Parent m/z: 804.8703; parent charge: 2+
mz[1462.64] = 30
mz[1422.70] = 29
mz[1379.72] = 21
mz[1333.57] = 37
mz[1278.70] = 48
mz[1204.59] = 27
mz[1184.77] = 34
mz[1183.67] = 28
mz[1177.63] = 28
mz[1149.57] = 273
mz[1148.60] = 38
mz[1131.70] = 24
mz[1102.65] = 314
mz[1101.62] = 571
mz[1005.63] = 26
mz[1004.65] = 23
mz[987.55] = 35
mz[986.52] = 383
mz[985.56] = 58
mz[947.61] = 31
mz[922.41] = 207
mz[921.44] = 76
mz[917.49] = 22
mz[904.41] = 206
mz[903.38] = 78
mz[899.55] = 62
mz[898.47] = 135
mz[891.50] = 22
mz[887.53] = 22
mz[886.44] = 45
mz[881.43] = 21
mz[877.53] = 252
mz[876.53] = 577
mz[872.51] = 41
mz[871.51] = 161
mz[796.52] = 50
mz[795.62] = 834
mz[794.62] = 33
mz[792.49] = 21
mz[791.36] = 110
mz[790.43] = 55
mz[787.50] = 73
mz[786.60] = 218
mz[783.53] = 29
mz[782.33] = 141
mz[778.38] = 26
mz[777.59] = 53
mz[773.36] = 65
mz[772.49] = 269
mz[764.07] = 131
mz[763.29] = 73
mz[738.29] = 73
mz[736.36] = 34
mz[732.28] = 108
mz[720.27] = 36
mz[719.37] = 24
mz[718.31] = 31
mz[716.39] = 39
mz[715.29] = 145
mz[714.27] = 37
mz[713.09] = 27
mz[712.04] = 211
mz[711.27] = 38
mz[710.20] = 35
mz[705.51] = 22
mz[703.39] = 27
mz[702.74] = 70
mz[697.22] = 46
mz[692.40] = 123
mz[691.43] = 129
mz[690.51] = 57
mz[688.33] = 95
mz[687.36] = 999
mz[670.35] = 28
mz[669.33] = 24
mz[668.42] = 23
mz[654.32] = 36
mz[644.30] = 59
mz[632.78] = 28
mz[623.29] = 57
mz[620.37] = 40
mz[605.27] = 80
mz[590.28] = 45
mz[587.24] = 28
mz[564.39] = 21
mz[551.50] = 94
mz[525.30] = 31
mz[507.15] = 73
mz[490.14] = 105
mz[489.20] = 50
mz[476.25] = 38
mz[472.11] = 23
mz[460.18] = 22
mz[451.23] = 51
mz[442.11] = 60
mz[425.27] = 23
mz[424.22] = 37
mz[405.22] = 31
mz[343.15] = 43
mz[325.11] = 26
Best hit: SVGSEYN(+0.98)ALPNAEEK, secure
Theoretical neutral mass: 1607.7315 Da; Error: -3.4 ppm; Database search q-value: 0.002
Matched peaks:
405.22	y_3 +EEK
476.25	y_4 +A
590.28	y_5 +N
687.36	y_6 +P
871.51	y_8 +AL
986.52	y_9 +N(+0.98)
1149.57	y_10 +Y
1278.70	y_11 +E
1422.70	y_13 +GS
712.04	y_13²⁺
460.18	b_5
623.29	b_6 +Y
738.29	b_7 +N(+0.98)
922.41	b_9 +AL
1204.59	b_12 +PNA
1333.57	b_13 +E
1462.64	b_14 +E
669.33	y_6-H2O
670.35	y_6-NH3
605.27	b_6-H2O
720.27	b_7-H2O
791.36	b_8-H2O
904.41	b_9-H2O
795.62	prec-H2O²⁺
688.33	y_6 13C
792.49	b_8-H2O 13C
872.51	y_8 13C
987.55	y_9 13C

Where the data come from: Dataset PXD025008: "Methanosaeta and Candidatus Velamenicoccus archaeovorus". Recorded for this sample: run type: fraction series; organism: Methanosaeta and Candidatus Velamenicoccus archaeovorus (enrichment culture); material: cells; medium: methanogenic medium with limonene as carbon source; fraction: gel slice 10. Enzyme: trypsin. Spectra were acquired by CID fragmentation; the instrument was LTQ Orbitrap Velos. Fragment masses are of low resolution, good to about 0.5 m/z.